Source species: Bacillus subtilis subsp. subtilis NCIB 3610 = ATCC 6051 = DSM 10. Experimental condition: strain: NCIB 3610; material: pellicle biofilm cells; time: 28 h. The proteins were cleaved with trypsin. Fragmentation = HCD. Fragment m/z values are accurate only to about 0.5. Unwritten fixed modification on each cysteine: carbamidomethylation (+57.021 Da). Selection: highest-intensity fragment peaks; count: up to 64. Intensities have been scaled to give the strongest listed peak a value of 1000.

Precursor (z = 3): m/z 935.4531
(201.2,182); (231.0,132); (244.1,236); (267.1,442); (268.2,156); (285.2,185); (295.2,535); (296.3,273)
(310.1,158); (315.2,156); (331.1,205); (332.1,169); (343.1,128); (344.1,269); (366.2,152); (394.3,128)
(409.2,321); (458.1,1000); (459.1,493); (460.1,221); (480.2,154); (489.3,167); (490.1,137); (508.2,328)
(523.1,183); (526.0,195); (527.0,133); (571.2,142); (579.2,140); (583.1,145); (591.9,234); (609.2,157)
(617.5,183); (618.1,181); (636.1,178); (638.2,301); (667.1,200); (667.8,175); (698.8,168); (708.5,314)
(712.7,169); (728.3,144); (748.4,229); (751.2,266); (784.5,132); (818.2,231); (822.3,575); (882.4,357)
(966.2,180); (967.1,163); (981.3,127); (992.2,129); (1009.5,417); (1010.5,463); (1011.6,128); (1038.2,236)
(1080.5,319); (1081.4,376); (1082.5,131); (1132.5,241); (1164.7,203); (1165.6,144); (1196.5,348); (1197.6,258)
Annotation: 523.1 (y4+); 638.2 (y5+); 751.2 (y6+); 882.4 (y7+); 981.3 (y8+); 1038.2 (y9+); 1196.5 (y11+); 992.2 (y18++); 508.2 (b5+); 579.2 (b6+); 708.5 (b7+); 822.3 (b8+); 712.7 (b13++); 748.4 (b14++); 244.1 (y2-H2O+); 409.2 (y3+ or b4+); 1197.6 (y11+ isotope)
Putative peptide: VPVLVAENPMDCVAIGTGVMLDNM(+15.99)DK
Estimated confidence: 98%
Lower-ranked matches: n/a
Modifications: oxidation on M24
Molecular formula: C118H198N30O40S4
Mass error: +3.9 ppm
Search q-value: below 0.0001
Protein: Cell shape-determining protein Mbl (mbl, P39751)
Location: 301-326
Observed mass: 2803.337 Da